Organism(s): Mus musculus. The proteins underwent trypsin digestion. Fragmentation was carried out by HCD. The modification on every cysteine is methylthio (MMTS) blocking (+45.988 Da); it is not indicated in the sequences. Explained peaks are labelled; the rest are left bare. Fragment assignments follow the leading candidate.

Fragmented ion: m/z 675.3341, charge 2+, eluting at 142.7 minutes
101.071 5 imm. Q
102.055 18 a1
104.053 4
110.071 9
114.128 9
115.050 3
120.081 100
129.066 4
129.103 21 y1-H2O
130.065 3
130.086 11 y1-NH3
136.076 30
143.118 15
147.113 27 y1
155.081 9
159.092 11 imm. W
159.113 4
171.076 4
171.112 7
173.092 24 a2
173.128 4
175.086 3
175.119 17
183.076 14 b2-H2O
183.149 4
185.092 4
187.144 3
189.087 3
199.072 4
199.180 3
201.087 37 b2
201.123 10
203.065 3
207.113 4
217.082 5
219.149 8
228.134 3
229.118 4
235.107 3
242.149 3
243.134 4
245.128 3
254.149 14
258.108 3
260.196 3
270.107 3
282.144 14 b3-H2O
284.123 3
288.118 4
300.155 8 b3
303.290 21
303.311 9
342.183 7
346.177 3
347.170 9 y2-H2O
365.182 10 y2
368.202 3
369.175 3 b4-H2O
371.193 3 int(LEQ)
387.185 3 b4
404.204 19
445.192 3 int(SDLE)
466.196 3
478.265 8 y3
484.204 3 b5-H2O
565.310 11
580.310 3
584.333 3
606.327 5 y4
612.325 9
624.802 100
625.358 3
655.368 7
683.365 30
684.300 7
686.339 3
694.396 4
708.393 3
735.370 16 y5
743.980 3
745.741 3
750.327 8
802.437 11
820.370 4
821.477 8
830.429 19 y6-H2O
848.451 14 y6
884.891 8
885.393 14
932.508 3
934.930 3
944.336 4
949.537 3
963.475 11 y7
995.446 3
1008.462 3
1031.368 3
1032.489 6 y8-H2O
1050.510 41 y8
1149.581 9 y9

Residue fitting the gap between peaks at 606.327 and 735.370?
The interval measures 129.043 and matches glutamate (E), residue mass 129.043.

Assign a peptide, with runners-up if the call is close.
1) EAVSDLEQLW[+31.9898]K, probability 90%